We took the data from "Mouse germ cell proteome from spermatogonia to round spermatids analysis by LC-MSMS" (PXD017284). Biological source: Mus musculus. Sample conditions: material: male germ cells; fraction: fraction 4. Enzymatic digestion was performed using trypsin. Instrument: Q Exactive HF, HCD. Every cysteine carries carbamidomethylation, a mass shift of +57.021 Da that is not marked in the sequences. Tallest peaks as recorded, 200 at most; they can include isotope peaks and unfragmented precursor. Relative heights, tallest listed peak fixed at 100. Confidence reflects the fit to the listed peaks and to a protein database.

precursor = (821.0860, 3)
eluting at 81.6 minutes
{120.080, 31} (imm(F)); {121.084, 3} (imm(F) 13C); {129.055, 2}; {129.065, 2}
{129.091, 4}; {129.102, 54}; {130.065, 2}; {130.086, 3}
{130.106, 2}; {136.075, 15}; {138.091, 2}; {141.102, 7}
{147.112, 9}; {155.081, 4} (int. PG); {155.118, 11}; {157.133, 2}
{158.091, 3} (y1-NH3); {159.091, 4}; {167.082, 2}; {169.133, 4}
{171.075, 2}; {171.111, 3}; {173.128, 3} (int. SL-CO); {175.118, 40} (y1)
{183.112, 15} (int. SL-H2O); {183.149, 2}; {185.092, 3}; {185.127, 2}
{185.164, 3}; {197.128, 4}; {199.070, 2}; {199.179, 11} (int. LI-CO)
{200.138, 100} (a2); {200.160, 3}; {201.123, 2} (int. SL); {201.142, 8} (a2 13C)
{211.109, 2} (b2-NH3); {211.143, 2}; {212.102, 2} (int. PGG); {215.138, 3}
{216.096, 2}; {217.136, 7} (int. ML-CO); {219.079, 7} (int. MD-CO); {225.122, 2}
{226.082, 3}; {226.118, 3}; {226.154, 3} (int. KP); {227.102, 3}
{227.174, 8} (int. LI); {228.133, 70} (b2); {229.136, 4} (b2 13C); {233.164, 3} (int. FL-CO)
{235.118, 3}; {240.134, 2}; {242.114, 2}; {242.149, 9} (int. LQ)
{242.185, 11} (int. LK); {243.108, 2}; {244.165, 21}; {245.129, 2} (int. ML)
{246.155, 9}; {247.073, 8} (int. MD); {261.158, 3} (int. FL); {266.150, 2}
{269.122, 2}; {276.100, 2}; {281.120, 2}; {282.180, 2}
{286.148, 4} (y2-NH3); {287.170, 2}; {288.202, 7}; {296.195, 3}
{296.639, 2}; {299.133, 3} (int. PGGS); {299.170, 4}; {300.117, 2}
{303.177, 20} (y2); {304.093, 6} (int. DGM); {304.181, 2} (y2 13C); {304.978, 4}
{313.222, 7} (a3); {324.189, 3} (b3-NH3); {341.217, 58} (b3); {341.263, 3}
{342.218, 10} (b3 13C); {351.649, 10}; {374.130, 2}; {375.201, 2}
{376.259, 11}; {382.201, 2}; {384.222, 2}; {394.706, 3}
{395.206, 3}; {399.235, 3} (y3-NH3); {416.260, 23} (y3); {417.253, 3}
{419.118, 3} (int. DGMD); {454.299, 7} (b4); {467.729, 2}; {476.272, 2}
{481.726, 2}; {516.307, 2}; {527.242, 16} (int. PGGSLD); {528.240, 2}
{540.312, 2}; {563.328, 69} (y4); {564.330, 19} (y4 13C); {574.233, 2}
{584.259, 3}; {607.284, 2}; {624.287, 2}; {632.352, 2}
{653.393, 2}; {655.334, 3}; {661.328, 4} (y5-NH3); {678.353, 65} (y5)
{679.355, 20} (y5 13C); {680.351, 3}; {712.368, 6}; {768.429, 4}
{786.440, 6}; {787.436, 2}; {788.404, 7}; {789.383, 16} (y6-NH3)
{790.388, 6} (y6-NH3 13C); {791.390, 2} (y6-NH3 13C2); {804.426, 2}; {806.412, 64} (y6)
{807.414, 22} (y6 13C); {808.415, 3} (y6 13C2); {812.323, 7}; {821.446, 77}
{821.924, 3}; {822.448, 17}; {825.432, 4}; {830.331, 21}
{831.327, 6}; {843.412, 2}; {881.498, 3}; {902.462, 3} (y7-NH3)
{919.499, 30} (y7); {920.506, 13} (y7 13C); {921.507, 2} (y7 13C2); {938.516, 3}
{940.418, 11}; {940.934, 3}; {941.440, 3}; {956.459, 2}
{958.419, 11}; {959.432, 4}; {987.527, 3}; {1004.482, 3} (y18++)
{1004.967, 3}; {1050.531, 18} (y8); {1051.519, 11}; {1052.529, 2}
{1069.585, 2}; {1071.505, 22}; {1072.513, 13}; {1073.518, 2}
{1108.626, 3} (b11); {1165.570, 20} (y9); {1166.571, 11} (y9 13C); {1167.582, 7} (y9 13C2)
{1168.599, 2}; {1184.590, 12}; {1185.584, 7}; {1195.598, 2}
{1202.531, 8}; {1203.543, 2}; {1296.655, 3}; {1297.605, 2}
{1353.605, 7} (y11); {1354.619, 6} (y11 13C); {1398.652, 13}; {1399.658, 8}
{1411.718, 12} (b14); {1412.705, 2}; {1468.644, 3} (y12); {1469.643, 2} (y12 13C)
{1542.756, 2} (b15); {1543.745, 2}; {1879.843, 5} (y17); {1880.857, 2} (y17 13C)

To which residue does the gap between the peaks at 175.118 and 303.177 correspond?
The difference is 128.059, which corresponds to glutamine (Q), residue mass 128.059.

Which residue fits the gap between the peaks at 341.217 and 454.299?
The match is leucine or isoleucine (L/I): gap 113.082, residue mass 113.084.

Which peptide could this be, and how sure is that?
NLILKPGGSLDGMDMLQN[Deamidated]FLQR, near certain

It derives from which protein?
Neurolysin, mitochondrial (Nln, Q91YP2), residues 667 to 688.

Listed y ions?
y1, y2, y3, y4, y5, y6, y7, y8, y9, y11, y12, y17 and y18.

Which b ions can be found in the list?
b2, b3, b4, b11, b14 and b15.

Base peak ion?
That's a2 at m/z 200.138, in other words the first 2 residues (NL), charge 1+, minus CO.